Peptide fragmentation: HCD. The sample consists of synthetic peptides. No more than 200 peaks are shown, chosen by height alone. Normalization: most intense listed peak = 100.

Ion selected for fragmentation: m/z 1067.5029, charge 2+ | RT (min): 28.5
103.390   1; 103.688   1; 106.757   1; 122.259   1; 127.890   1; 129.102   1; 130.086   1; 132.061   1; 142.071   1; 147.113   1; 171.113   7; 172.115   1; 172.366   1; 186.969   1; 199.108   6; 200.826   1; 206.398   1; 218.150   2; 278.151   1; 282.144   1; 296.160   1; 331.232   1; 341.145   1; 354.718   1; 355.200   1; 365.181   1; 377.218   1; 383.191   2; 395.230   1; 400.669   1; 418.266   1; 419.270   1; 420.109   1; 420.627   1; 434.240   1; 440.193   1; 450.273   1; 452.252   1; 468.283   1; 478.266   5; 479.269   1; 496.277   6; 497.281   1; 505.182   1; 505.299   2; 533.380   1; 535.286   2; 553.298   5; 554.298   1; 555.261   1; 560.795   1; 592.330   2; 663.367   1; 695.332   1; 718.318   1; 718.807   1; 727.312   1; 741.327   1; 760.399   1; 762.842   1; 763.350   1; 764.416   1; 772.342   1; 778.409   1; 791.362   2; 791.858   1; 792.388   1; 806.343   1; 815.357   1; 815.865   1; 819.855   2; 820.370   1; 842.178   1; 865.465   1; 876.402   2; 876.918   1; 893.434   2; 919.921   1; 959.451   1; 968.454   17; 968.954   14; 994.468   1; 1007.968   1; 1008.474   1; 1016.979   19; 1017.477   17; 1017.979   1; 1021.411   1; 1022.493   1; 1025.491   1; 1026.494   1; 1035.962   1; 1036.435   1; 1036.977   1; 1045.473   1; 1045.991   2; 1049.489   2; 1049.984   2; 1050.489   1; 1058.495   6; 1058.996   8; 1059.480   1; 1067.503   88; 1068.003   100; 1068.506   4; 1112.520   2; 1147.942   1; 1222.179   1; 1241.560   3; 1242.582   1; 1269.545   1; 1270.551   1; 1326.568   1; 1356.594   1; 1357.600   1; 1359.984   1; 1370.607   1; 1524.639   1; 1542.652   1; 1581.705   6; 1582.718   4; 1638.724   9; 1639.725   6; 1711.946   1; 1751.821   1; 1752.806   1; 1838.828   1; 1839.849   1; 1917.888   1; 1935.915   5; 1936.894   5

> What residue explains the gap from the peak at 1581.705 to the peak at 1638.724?
The peaks are 57.019 apart, matching glycine (G) with residue mass 57.021.

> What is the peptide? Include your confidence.
TPPSLGPQDESC(cam)TTASSSLAK
Confidence: 0.99

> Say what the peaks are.
precursor^2+ isotope at 1068.00, precursor^2+ at 1067.50, y20^2+ at 1016.98, y20^2+ isotope at 1017.48, y19^2+ at 968.45, y19^2+ isotope at 968.95, y16 at 1638.72, precursor-H2O^2+ isotope at 1059.00, a2 at 171.11, y16 isotope at 1639.73, b5 at 496.28, precursor-H2O^2+ at 1058.50, y15 at 1581.71, b2 at 199.11, b5-H2O at 478.27, y19 at 1935.92, b6 at 553.30, precursor^2+ 2nd isotope at 1068.51, y15 isotope at 1582.72, y12 at 1241.56, y11 at 1112.52, b4 at 383.19, b6-H2O at 535.29, y6 at 592.33, y15^2+ at 791.36, y17^2+ at 876.40, y2 at 218.15, y5 at 505.30, b9 at 893.43, y9 at 865.47, y8 at 764.42, y7 at 663.37, b3 at 296.16, y13 at 1356.59, a5 at 468.28, y17 at 1751.82, y13 isotope at 1357.60, y10-NH3 at 1008.47, y1 at 147.11, y3 at 331.23, PPSLG internal at 452.25, y10 at 1025.49, y18 at 1838.83, b5 isotope at 497.28, y19-H2O^2+ at 959.45, b4-H2O at 365.18, b10 at 1022.49, y10 isotope at 1026.49, b5-H2O isotope at 479.27, y20^2+ 2nd isotope at 1017.98, PPSL internal at 395.23, y4 at 418.27, b3-H2O at 278.15, y15^2+ isotope at 791.86, b12 at 1269.55, y19-H2O at 1917.89, y20-H2O^2+ at 1007.97, b6 isotope at 554.30, b13 at 1370.61, y1-NH3 at 130.09, b8-H2O at 760.40, y18^2+ at 919.92, PPS internal at 282.14, a4 at 355.20, b12 isotope at 1270.55, b8 at 778.41, y4 isotope at 419.27, a2 isotope at 172.12, b15 at 1542.65, PQD internal at 341.15, y1-H2O at 129.10

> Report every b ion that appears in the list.
b2, b3, b4, b5, b6, b8, b9, b10, b12, b13 and b15.